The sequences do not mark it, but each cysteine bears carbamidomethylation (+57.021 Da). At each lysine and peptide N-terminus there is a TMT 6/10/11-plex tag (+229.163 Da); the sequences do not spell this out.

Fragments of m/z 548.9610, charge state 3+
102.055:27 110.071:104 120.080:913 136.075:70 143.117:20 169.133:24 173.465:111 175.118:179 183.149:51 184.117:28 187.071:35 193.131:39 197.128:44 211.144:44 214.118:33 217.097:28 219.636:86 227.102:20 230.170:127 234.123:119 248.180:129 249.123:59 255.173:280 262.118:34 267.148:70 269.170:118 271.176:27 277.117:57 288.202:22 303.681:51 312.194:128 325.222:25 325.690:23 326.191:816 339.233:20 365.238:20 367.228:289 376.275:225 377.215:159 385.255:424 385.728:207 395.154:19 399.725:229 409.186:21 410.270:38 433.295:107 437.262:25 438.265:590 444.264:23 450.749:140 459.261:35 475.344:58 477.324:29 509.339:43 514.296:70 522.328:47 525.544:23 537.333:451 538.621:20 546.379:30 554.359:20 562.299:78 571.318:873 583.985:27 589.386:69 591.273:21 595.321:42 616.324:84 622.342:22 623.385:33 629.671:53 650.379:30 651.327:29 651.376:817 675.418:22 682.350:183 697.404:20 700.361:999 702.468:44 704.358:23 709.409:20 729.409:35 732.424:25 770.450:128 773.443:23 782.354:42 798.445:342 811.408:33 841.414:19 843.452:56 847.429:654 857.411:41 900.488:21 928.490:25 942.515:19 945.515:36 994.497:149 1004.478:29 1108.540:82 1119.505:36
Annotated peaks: 175.118 y1 +R | 288.202 y2 +L | 385.255 y3 +P | 193.131 y3^2+ | 514.296 y4 +E | 571.318 y5 +G | 700.361 y6 +E | 847.429 y7 +F | 994.497 y8 +F | 1108.540 y9 +N | 367.228 b1 +H | 184.117 b1^2+ | 438.265 b2 +A | 219.636 b2^2+ | 537.333 b3 +V | 269.170 b3^2+ | 651.376 b4 +N | 326.191 b4^2+ | 798.445 b5 +F | 399.725 b5^2+ | 945.515 b6 +F | 271.176 y2-17 | 682.350 y6-18 | 928.490 b6-17 | 339.233 a1 | 410.270 a2 | 509.339 a3 | 623.385 a4 | 770.450 a5 | 183.149 internal PL-28 | 187.071 internal EG | 211.144 internal PL | 214.118 internal VN | 227.102 internal EP | 234.123 internal NF-28 | 249.123 internal FE-28 | 262.118 internal NF | 277.117 internal FE | 409.186 internal NFF | 102.055 immonium E | 110.071 immonium H | 120.080 immonium F | 230.170 cleaved tag
Proposed sequence: HAVNFFEGEPLR
P(correct): 99%
Alternative assignments: none found
Modified residues: only the fixed ones | Molecular formula: C73[13C]4H114N19[15N]O20 | Mass error: -0.7 ppm | Matched intensity: 75% | Organism: Chaetomium thermophilum | Measured neutral mass: 1643.861 Da

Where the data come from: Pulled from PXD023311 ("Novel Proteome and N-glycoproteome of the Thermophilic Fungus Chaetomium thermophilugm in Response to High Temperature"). Species of origin: Thermochaetoides thermophila. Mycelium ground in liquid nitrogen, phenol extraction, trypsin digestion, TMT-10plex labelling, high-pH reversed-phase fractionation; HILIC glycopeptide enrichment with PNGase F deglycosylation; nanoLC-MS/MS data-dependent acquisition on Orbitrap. Proteolysis: trypsin. How were the spectra acquired? On Q Exactive Plus, using HCD.